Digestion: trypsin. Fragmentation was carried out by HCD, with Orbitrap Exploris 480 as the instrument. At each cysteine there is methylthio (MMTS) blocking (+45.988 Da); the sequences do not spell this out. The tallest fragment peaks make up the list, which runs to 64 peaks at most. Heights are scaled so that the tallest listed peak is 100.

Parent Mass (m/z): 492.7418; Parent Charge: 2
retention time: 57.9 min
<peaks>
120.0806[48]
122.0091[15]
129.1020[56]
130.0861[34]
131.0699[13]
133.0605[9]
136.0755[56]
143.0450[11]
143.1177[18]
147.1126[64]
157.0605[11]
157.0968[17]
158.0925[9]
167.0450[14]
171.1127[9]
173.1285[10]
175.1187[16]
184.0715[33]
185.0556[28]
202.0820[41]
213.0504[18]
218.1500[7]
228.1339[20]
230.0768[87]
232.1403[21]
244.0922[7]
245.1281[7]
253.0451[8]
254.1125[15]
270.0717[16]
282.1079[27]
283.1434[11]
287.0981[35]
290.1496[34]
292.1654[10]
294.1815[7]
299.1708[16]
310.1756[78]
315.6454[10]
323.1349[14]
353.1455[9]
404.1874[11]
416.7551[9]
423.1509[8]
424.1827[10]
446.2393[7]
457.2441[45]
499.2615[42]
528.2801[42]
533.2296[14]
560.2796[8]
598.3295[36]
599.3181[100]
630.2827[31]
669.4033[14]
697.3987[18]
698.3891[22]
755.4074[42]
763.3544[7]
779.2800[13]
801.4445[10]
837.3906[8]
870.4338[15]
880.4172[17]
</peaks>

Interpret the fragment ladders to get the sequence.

Precursor m/z 492.7418 at 2+ works out to 983.469 Da neutral mass.

y series | from C-terminus | start H2O + H+ (19.018):
y1 147.1126: +128.0948 = K
y2 310.1756: +163.0630 = Y
y3 457.2441: +147.0685 = F
y4 528.2801: +71.0360 = A
y5 599.3181: +71.0380 = A
y6 698.3891: +99.0710 = V
y7 755.4074: +57.0183 = G
y8 870.4338: +115.0264 = D
From the last y ion to the whole peptide (MH+): 114.04 = N

b-ion series, N-terminus onward, starting at 1.007 (a proton):
b2 230.0768: +229.0695 = a gap that could be D + N
b3 287.0981: +57.0213 = G

The spectrum is assigned to NDGVAAFYK, calculated mass 983.471 Da.

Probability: 99%
Assigned peaks: y5 599.3181; b2 230.0768; y2 310.1756; y1 147.1126; y1-H2O 129.1020; imm. Y 136.0755; imm. F 120.0806; y3 457.2441; y4 528.2801; y7 755.4074; a2 202.0820; b3 287.0981; internal AAF 290.1496; y1-NH3 130.0861; y6 698.3891; internal GVA 228.1339; internal VA-CO 143.1177; b2-NH3 213.0504; internal GV 157.0968; b3-NH3 270.0717; internal GVAA 299.1708; y8 870.4338; y2-H2O 292.1654; internal VA 171.1127